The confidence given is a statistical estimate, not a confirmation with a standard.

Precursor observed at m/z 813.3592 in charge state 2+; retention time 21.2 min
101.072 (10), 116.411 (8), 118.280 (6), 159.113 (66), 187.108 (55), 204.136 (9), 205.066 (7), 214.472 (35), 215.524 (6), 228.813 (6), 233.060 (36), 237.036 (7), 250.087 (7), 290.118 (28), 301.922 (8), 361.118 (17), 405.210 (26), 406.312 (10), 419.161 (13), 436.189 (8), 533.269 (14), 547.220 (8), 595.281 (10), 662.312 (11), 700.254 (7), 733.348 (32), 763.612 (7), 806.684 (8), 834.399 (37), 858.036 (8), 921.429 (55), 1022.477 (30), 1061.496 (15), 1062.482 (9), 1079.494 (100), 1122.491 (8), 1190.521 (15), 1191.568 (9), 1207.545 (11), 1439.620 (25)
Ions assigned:
ion	m/z
y2+ +GK	204.136
y4+ +NS	405.210
y5+ +Q	533.269
y6+ +E	662.312
y7+ +A	733.348
y8+ +T	834.399
y9+ +S	921.429
y10+ +T	1022.477
y11+ +G	1079.494
y12+ +Q	1207.545
y14+ +CE	1439.620
b2+ +SV	187.108
b3+ +C	290.118
b4+ +E	419.161
b5+ +Q	547.220
y11-H2O+	1061.496
y11-NH3+	1062.482
y12-NH3+	1190.521
y12-H2O++	595.281
a2+	159.113
internal CE-CO	205.066
internal CE	233.060
internal CEQ	361.118
imm Q	101.072
Ranked matches:
  SVCEQGTSTAEQNSGK	0.99
Chemical formula: C62H104N20O29S
Calculated monoisotopic mass: 1624.6999 Da
Precursor error: +2.4 ppm
Matched intensity: 81%
Backbone bonds with an ion: 12 of 15
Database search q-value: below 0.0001
Measured neutral mass: 1624.704 Da

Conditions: Origin (species): Mus musculus. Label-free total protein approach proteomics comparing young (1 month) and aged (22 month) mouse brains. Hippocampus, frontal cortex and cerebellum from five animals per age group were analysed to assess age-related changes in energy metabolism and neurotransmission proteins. Digestion of the proteins employed trypsin. Fragment spectra were generated by HCD and measured on Q Exactive HF.